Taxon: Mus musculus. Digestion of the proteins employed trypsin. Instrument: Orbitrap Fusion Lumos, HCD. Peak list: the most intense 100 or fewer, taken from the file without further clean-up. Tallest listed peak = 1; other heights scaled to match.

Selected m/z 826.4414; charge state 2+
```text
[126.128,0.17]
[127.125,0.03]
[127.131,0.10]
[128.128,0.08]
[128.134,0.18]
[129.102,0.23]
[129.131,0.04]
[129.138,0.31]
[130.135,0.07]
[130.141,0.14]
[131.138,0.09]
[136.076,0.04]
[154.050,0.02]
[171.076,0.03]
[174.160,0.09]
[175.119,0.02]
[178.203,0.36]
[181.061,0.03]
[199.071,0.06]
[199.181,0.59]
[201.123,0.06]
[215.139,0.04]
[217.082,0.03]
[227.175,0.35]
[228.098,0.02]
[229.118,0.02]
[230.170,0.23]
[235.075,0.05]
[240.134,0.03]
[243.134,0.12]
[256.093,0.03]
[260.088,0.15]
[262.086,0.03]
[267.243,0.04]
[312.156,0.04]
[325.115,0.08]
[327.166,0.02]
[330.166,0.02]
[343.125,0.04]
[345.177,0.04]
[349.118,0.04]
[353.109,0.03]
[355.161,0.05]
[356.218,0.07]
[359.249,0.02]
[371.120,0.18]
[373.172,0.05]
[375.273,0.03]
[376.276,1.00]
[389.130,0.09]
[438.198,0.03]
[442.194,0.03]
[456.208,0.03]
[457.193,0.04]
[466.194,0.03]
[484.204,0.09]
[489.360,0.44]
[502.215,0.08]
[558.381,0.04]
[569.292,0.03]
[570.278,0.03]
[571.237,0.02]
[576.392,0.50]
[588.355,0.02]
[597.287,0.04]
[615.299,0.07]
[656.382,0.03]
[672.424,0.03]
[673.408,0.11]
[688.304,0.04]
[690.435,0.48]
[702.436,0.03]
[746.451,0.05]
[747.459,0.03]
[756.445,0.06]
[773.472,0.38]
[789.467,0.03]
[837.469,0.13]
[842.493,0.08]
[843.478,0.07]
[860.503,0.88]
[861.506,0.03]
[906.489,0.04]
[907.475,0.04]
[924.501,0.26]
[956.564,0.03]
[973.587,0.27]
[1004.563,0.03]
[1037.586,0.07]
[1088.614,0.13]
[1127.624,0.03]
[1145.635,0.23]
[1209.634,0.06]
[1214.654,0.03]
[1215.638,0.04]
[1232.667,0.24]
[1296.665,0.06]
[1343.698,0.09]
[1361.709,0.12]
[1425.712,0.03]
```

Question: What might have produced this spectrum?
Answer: LLESGDLSM[Oxidation]NSIK[TMT6plex], very strong, 99%

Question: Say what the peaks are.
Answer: 376.28 y1; 860.50 y6-CH4SO; 199.18 a2; 576.39 y3; 690.44 y4; 489.36 y2; 773.47 y5-CH4SO; 227.18 b2; 129.14 tag reporter; 973.59 y7-CH4SO; 924.50 y6; 1232.67 y10-CH4SO; 1145.64 y9-CH4SO; 230.17 intact tag; 128.13 tag reporter; 126.13 tag reporter; 260.09 internal SGD; 130.14 tag reporter; 837.47 y5; 1088.61 y8-CH4SO; 1361.71 y11-CH4SO; 243.13 internal LE; 673.41 y4-NH3; 127.13 tag reporter; 389.13 internal ESGD; 131.14 tag reporter; 128.13 tag reporter; 1037.59 y7; 615.30 b6; 130.14 tag reporter; 356.22 b3; 201.12 internal LS; 199.07 internal ES-H2O; 1209.63 y9; 1296.67 y10; 373.17 internal SGDL; 235.08 internal SM[Oxidation]; 558.38 y3-H2O; 906.49 y6-H2O; 215.14 internal LE-CO; 129.13 tag reporter; 312.16 internal LES-H2O; 597.29 b6-H2O; 907.48 y6-NH3; 349.12 internal SM[Oxidation]N; 217.08 internal ES; 127.13 tag reporter; 1425.71 y11; 672.42 y4-H2O; 861.51 y6-CH4SO iso1; 262.09 internal M[Oxidation]N; 359.25 y1-NH3; 229.12 internal DL; 330.17 internal LES

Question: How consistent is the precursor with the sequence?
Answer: Using the theoretical m/z of 826.4423, one obtains an error of -1.1 ppm.

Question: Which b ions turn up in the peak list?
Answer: b2, b3 and b6.

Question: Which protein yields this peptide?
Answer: AP-3 complex subunit delta-1 (Ap3d1, O54774), residues 1107 to 1119.

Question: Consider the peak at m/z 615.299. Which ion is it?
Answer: Ion b6 is the peak at m/z 615.299: the first 6 residues (LLESGD), charge 1+.